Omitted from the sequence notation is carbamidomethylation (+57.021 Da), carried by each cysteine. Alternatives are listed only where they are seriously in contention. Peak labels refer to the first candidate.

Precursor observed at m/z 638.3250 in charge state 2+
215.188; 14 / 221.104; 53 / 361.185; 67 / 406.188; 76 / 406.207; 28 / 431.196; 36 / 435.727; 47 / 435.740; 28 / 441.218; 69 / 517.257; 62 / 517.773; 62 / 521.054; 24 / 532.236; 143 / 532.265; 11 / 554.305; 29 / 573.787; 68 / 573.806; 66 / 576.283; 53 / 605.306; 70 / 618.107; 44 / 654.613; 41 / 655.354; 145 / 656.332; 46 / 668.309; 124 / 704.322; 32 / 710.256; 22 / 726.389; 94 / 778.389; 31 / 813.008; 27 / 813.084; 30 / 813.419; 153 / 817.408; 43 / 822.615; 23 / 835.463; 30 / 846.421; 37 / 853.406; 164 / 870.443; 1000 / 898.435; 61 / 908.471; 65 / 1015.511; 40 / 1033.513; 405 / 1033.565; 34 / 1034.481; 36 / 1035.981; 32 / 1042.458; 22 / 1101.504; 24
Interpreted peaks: 435.727 y8(2+); 441.218 y3; 517.257 y9(2+); 532.236 b5-H2O; 554.305 y4; 573.806 y10(2+); 655.354 y5; 704.322 b7-H2O; 726.389 y6; 813.419 y7; 817.408 b8-H2O; 853.406 y8-NH3; 870.443 y8; 1015.511 y9-H2O; 1033.513 y9; 1101.504 b10
Shortlist:
1. ELYGSATIHER	secure, 99%
Calculated monoisotopic mass: 1274.6255 Da
Intensity explained: 66%
Cleavages seen: 9 of 10
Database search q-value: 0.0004
Order taken from the database: H9-E10

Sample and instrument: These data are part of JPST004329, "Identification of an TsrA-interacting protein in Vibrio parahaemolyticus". The sample: organism: Vibrio parahaemolyticus; strain: RIMD2210633. Cleavage enzyme: trypsin.